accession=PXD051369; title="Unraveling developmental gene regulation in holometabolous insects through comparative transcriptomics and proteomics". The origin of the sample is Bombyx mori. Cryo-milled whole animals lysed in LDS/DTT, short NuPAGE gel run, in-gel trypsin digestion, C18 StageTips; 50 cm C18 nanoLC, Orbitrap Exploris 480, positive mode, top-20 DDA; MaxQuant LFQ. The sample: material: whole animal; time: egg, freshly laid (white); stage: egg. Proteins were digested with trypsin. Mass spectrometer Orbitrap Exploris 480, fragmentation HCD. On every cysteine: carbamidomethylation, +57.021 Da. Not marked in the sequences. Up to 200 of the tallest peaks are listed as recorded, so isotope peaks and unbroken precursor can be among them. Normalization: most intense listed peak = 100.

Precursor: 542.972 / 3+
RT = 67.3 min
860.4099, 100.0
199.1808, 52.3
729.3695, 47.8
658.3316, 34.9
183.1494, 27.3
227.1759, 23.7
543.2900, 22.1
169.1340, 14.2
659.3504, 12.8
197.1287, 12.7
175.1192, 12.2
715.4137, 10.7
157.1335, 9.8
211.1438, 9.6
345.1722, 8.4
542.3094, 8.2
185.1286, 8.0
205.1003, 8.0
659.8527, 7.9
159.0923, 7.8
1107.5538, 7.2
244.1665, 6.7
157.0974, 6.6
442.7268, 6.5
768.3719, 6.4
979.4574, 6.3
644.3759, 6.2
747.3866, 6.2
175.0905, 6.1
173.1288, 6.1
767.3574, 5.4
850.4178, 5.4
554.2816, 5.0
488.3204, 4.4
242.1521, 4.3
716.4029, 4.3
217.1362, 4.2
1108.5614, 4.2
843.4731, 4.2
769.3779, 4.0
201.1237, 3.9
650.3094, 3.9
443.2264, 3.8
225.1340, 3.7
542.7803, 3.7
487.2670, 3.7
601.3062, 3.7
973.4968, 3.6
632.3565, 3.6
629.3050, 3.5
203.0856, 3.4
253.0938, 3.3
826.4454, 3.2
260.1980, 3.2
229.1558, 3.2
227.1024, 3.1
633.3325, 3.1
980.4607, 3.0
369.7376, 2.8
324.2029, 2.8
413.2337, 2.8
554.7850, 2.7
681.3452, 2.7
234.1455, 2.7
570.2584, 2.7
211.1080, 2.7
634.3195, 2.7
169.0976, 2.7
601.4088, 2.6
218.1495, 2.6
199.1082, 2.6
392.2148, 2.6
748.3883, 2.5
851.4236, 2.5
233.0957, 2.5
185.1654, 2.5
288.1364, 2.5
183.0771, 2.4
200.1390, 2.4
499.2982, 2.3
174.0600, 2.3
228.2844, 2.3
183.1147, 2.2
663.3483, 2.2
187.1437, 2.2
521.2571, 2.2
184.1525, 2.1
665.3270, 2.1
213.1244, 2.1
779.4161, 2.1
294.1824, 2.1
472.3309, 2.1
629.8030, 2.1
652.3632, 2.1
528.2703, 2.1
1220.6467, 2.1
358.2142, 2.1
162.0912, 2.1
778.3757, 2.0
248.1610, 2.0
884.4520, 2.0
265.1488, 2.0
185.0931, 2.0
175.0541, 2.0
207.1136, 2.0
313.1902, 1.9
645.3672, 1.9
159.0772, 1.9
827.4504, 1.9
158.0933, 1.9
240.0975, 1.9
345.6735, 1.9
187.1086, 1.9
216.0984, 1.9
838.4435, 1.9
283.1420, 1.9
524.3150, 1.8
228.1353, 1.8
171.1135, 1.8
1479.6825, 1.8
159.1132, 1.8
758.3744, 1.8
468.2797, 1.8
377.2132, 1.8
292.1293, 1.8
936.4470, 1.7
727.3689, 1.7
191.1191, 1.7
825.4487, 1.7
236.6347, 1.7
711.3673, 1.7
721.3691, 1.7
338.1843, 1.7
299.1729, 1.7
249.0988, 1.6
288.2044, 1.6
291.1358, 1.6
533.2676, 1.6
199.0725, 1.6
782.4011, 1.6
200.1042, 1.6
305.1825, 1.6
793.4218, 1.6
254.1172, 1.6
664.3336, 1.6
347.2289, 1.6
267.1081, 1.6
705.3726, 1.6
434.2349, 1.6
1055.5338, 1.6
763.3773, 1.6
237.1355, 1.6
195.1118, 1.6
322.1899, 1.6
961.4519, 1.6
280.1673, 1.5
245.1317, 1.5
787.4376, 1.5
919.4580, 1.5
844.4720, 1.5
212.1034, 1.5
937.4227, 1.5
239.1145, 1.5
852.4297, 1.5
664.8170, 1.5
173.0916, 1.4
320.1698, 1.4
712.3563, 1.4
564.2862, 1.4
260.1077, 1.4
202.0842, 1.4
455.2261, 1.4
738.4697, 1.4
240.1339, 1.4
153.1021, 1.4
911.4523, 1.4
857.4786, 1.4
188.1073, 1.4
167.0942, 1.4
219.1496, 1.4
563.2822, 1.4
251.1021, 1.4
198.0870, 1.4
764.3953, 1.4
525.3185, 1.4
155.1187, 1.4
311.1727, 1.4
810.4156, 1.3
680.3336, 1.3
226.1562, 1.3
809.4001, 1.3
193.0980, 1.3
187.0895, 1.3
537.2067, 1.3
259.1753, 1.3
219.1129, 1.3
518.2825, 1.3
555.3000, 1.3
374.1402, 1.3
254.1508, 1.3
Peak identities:
218.1495,y2 +AK
305.1825,y3 +S
392.2148,y4 +S
521.2571,y5 +E
763.3773,y7 +IE
850.4178,y8 +S
979.4574,y9 +E
1107.5538,y10 +K
554.2816,y10++
1220.6467,y11 +I
659.3504,y12++ +P
197.1287,b2 +VP
200.1390,y2-H2O
201.1237,y2-NH3
961.4519,y9-H2O
169.1340,a2
554.7850,y10++ isotope
659.8527,y12++ isotope
851.4236,y8 isotope
852.4297,y8 2nd isotope
980.4607,y9 isotope
1108.5614,y10 isotope
Possible sequences:
* VPIPIKESIEESSAK (probable)
Formula: C72H123N17O25; Calculated monoisotopic mass: 1625.8876 Da; Share of listed intensity explained: 12%; Organism: Bombyx mori; Precursor neutral mass: 1625.894 Da
Looks chimeric with: AGLQAGDALIR (2+), giving y1 175.1192, b3 242.1521, y2 288.2044, y6 644.3759, y7 715.4137, y8 843.4731